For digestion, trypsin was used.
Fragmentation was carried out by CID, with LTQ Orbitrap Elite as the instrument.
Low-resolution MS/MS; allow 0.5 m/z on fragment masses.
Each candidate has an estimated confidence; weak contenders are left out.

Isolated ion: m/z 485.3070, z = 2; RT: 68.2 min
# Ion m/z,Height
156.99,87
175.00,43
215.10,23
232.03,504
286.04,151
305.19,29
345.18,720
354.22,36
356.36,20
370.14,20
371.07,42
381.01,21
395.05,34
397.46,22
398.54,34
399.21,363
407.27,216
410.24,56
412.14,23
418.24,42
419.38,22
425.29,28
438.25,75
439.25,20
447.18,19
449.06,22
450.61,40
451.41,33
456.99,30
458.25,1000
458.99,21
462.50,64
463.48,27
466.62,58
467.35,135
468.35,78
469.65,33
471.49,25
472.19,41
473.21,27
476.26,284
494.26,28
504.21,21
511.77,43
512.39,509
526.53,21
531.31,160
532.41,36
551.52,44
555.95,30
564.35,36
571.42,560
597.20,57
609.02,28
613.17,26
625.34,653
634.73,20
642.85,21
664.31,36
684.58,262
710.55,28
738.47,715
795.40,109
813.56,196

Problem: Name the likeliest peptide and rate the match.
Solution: GVELILLGR
Match probability: 0.99

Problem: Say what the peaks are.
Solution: b2 156.99 | y1 175.00 | y2-NH3 215.10 | y2 232.03 | b3 286.04 | y3 345.18 | b4 399.21 | y7^2 407.27 | y4 458.25 | p-H2O^2 476.26 | b5-H2O 494.26 | b5 512.39 | y5 571.42 | b6 625.34 | y6 684.58 | b7 738.47 | b8 795.40 | y7 813.56

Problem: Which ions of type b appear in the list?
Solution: b2, b3, b4, b5, b6, b7 and b8.